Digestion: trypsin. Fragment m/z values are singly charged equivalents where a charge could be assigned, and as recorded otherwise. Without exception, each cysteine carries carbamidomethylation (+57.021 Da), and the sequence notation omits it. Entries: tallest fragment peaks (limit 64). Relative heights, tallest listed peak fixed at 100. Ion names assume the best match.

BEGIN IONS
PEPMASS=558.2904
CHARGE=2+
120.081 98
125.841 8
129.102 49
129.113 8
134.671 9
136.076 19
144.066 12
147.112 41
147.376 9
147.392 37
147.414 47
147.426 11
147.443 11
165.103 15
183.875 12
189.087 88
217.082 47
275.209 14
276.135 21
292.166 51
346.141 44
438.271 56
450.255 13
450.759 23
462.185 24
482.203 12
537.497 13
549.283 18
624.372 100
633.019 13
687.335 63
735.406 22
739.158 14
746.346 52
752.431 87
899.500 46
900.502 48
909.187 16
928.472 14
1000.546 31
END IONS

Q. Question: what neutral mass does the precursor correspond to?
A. M = (m/z − 1.00728) × 2 = 1114.566 Da.

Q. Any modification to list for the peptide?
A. Negative.

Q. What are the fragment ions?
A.
147.112	y1 +K
275.209	y2 +K
438.271	y3 +Y
624.372	y5 +SV
752.431	y6 +Q
899.500	y7 +F
450.255	y7++
1000.546	y8 +T
217.082	b2 +DT
129.102	y1-H2O
735.406	y6-NH3
346.141	b3-H2O
189.087	a2
549.283	precursor-H2O++
276.135	int(FQ)
292.166	int(YK)
120.081	imm(F)
136.076	imm(Y)
900.502	y7 M+1

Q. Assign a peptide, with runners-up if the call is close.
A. DTFQSVYKK
Estimated confidence: 0.99

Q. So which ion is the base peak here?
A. The ion y5 gives the peak at m/z 624.372; it corresponds to the last 5 residues (SVYKK), charge 1+.

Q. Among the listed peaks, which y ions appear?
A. y1, y2, y3, y5, y6, y7 and y8.